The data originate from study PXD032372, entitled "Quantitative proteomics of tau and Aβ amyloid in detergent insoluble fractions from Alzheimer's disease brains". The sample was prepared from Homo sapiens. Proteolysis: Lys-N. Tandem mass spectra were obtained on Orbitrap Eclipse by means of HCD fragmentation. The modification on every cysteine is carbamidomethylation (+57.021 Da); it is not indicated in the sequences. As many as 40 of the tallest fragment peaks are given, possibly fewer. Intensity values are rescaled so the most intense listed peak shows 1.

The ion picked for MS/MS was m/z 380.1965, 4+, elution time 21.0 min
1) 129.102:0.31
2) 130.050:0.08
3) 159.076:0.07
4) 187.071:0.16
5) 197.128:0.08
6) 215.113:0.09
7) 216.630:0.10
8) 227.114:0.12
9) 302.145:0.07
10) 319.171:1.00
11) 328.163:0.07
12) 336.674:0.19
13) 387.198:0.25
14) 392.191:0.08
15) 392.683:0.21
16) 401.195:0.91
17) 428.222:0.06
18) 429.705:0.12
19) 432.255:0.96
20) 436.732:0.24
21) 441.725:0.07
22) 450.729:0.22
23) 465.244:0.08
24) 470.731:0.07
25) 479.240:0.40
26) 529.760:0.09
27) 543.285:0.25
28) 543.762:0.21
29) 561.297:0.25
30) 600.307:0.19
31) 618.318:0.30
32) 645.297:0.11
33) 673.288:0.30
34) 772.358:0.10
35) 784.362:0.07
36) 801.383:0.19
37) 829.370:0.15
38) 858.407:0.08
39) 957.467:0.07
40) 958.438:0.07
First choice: KGGSRGEEVGELSRG
Certainty: highly likely, 90%
Close rivals: nothing close
PTMs: none
Formula: C60H104N22O24
Error: -1.6 ppm
Share of listed intensity explained: 74%
Cleavages seen: 6 of 14
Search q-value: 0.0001
Protein: 2',3'-cyclic-nucleotide 3'-phosphodiesterase (CNP, P09543)
Protein positions: 356-370
Order not shown by the fragments: K1-E7, S13-G15
Peak annotations: 319.171: y3, 432.255: y4, 401.195: b8^2, 479.240: b10^2, 618.318: y6, 543.285: y5-H2O, 561.297: y5, 450.729: b9^2, 543.762: b11^2, 392.683: b8-NH3^2, 600.307: b12^2, 336.674: b7^2, 801.383: b8, 187.071: int GE, 216.630: y4^2, 215.113: y2-NH3, 392.191: b8-H2O^2, 470.731: b10-NH3^2, 328.163: b7-NH3^2, 958.438: y9-NH3, 784.362: b8-NH3, 159.076: int GE-CO, 441.725: b9-H2O^2, 957.467: b10, 302.145: y3-NH3